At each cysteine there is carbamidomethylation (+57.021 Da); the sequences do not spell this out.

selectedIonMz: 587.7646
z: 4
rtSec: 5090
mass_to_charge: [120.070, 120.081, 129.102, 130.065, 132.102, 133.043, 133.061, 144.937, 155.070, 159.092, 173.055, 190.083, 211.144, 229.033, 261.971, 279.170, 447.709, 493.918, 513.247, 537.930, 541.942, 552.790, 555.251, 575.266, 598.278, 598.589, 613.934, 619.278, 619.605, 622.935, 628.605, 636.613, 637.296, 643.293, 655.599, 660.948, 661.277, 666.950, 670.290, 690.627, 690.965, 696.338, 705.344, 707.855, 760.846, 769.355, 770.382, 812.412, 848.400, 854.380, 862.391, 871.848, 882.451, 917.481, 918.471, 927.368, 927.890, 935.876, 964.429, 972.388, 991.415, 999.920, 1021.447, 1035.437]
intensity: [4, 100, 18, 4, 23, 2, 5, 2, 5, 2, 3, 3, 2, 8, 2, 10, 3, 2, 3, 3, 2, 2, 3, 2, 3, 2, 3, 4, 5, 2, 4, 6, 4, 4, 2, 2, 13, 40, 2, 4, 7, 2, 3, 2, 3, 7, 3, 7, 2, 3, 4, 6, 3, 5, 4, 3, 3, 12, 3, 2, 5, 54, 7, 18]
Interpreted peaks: {"120.08": "b2-H2O++", "999.92": "b15++", "666.95": "b15+++", "132.10": "y1", "1035.44": "b16++", "279.17": "y2", "769.36": "b12++", "690.97": "b16+++ M+1", "991.42": "b15-NH3++", "628.61": "b14+++", "690.63": "b16+++", "862.39": "b13++", "760.85": "b12-NH3++", "159.09": "imm W", "575.27": "b13+++", "133.04": "imm C(cam)"}
Match: KQSRDCFGCLREWCDAFL (confidence 0.90)
Modifications: only the fixed ones; Chemical formula: C100H150N30O30S3; Calculated mass: 2347.0296 Da; Intensity explained: 59%; Bond coverage: 6 of 17; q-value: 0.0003; Protein match: Barrier-to-autointegration factor (BANF1, O75531); Taxon: Homo sapiens; Observed mass: 2347.029 Da

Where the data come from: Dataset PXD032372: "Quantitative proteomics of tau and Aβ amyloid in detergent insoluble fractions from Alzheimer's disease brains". The material is from Homo sapiens. Conditions of this sample: material: frontal cortex; clinical group: Alzheimer's disease. The protein sample was treated with Lys-N for digestion. Instrument: Orbitrap Eclipse; fragmentation: HCD.